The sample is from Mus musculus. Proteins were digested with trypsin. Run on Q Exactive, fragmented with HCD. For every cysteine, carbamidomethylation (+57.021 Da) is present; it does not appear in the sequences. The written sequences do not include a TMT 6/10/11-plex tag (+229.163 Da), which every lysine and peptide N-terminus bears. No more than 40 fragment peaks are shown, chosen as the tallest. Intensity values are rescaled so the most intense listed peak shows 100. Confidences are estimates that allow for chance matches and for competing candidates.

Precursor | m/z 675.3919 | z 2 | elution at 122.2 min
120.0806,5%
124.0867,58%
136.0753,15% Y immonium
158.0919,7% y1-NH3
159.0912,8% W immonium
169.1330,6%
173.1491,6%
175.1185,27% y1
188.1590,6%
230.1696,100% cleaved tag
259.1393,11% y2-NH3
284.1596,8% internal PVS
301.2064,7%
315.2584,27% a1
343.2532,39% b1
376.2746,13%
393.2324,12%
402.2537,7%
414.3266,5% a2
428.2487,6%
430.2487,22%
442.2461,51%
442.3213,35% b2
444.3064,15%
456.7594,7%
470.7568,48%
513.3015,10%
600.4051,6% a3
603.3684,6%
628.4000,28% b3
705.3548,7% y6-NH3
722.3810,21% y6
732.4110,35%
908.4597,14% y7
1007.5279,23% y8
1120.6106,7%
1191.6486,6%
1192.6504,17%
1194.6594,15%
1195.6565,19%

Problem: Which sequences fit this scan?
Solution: IVWPVSYTR
Estimated probability: 0.99

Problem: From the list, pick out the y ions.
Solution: y1, y6, y7 and y8.

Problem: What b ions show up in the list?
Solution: b1, b2 and b3.

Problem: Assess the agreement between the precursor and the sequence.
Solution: Expected m/z 675.3926; deviation -1.0 ppm.